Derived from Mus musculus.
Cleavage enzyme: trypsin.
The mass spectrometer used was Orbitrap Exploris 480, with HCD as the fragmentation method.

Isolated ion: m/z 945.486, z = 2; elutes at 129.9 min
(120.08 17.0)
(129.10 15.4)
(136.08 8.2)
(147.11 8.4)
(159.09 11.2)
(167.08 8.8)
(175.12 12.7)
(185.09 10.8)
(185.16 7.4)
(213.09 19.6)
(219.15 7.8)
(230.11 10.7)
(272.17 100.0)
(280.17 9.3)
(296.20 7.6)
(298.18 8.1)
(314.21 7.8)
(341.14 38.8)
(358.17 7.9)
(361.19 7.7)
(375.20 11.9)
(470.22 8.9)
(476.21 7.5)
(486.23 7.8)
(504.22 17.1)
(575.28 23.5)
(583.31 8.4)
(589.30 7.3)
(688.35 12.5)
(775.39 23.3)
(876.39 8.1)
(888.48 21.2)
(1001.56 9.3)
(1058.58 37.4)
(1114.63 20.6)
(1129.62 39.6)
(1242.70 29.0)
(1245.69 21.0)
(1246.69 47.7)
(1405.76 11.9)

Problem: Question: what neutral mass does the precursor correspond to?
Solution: 1888.957 Da, i.e. (m/z − 1.00728) × 2.

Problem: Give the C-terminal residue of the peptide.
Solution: K, lysine.

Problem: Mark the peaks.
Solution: y1 +K (147.11), y3 +NN (375.20), y5 +AE (575.28), y6 +L (688.35), y7 +S (775.39), y8 +L (888.48), y9 +L (1001.56), y10 +G (1058.58), y11 +A (1129.62), y12 +L (1242.70), y13 +Y (1405.76), y1-H2O (129.10), y3-NH3 (358.17), y4-H2O (486.23), int LLS-H2O (296.20), int LLS (314.21), int PDQ (341.14), imm Y (136.08)

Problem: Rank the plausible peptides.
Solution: GSPDQYLAGLLSLAENNK
Conf.: 99%

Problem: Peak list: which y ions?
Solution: y1, y3, y5, y6, y7, y8, y9, y10, y11, y12 and y13.

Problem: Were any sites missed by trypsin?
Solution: No missed sites.